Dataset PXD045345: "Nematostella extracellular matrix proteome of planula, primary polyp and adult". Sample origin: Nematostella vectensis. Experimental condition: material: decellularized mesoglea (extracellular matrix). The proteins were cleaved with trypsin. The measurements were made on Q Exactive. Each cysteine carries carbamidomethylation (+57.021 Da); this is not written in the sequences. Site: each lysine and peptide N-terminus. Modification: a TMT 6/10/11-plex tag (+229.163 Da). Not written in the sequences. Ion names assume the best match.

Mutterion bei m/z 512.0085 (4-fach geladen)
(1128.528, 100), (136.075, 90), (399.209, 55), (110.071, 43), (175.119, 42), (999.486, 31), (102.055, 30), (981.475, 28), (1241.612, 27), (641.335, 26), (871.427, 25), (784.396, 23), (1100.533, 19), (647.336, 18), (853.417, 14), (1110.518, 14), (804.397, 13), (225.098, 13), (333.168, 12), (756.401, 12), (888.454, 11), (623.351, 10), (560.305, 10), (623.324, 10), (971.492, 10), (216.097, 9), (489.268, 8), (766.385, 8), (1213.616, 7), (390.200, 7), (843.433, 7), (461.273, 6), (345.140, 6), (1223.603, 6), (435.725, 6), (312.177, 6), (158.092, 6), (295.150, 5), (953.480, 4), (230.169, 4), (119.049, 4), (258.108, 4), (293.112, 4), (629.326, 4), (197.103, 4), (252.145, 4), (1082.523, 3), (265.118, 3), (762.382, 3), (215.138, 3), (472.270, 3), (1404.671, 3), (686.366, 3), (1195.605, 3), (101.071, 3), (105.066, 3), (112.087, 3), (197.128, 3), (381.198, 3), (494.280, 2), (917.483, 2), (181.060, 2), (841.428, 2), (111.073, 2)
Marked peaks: b(8) 1128.528, Y immonium 136.075, y(3) 399.209, H immonium 110.071, y(1) 175.119, b(7) 999.486, E immonium 102.055, b(7)-H2O 981.475, b(9) 1241.612, y(5) 641.335, b(6) 871.427, b(5) 784.396, a(8) 1100.533, b(4) 647.336, b(6)-H2O 853.417, b(8)-H2O 1110.518, y(6) 804.397, int. SH 225.098, a(5) 756.401, b(3) 560.305, y(5)-H2O 623.324, a(7) 971.492, int. SQ 216.097, b(2) 489.268, b(5)-H2O 766.385, a(9) 1213.616, b(1) 390.200, a(6) 843.433, a(2) 461.273, int. SQE 345.140, b(9)-H2O 1223.603, y(2) 312.177, y(1)-NH3 158.092, y(2)-NH3 295.150, cleaved tag 230.169, int. QE 258.108, int. YE 293.112, b(4)-H2O 629.326, int. SH-CO 197.103, int. YE-CO 265.118, b(10) 1404.671, Q immonium 101.071, R-NH3 immonium 112.087, y(3)-H2O 381.198, y(4)-H2O 494.280, y(7) 917.483, H immonium 13C 111.073
Ranking:
1. CVASHSQELYELSHR - 0.99
Calculated monoisotopic mass: 2043.9999 Da
Error: +2.4 ppm
Explained intensity: 91%
Backbone bonds with an ion: 13 of 14
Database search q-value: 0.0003
From protein: Peptidase M20 domain-containing protein 2 (NEMVEDRAFT_v1g227851, A7RFH7)
Protein positions: 14-28
Organism: Nematostella vectensis
Observed mass: 2044.005 Da